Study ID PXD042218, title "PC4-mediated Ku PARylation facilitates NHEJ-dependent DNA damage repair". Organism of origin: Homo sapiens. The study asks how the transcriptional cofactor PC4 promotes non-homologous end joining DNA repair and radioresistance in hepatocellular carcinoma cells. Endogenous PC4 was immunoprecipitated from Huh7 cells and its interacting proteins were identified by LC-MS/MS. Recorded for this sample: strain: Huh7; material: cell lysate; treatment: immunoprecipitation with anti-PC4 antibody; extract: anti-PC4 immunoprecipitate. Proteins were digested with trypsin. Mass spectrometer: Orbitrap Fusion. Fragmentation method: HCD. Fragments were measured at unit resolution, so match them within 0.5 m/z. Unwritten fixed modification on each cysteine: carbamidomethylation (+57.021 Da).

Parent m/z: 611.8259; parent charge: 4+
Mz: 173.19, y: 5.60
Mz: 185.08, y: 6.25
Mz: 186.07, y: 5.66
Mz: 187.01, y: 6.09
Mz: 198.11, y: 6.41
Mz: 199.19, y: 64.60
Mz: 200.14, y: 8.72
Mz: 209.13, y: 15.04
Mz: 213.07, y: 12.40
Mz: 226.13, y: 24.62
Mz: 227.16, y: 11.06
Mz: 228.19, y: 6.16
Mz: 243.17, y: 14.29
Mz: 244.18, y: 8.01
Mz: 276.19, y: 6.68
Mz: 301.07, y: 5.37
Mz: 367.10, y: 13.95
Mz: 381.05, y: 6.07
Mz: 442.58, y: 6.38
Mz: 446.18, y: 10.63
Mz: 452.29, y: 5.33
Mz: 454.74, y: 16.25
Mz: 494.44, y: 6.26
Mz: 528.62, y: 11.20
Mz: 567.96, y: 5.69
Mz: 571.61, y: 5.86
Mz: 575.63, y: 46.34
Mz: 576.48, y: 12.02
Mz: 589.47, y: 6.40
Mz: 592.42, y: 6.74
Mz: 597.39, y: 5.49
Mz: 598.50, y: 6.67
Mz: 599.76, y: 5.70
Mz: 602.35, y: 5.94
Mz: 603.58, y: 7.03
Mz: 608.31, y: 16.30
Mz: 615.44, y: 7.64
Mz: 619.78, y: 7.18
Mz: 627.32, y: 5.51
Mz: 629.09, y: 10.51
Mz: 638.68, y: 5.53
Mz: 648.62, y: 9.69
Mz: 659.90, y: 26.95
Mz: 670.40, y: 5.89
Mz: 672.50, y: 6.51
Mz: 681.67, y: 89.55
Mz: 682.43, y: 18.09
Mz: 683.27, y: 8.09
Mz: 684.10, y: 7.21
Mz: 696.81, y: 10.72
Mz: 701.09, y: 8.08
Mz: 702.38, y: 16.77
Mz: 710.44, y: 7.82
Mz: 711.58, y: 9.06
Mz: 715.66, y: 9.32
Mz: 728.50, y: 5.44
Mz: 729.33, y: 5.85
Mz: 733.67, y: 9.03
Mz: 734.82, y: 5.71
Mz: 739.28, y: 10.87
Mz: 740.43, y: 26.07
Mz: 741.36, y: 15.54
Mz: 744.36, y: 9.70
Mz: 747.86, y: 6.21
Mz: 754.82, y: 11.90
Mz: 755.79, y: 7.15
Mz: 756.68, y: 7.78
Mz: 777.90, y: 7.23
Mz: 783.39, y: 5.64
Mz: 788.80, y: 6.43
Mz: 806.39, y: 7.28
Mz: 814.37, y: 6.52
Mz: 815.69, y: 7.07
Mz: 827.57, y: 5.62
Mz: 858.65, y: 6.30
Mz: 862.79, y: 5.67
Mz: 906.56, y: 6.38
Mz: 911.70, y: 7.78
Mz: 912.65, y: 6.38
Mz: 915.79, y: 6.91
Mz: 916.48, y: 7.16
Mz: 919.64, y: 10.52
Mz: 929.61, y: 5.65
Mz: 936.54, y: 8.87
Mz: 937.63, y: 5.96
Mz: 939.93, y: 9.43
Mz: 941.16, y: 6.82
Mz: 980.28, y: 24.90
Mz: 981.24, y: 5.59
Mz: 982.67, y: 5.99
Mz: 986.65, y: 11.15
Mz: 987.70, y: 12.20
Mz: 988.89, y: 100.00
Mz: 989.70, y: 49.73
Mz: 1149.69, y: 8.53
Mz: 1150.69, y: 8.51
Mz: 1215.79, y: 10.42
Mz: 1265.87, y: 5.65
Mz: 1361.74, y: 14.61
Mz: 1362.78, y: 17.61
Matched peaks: [(199.19, "a2"), (209.13, "b2-H2O"), (276.19, "y2"), (446.18, "y4"), (452.29, "b4-NH3"), (454.74, "y12+++"), (575.63, "y15+++ or y10++"), (602.35, "y5"), (608.31, "y16+++"), (648.62, "b12++"), (681.67, "y12++"), (702.38, "b7-H2O or y19+++"), (715.66, "y6"), (740.43, "y20+++"), (754.82, "y13++"), (814.37, "y7"), (929.61, "y8"), (936.54, "b9"), (937.63, "b9 iso1"), (939.93, "y17++"), (986.65, "y9"), (988.89, "y18++"), (1149.69, "y10 or b21++"), (1361.74, "y12")]
Suggested sequence: LINKPGPDTFPDYGDVLRAVEK
Est. probability: 0.99
Next best: n/a
Modifications: none; Chemical formula: C111H174N28O34; Calculated monoisotopic mass: 2443.2747 Da; Precursor mass error: -0.1 ppm; Organism: Homo sapiens; Neutral mass: 2443.274 Da; Residues the ladder does not order: N3-K4, P7-T9, P11-D12, A19-V20, E21-K22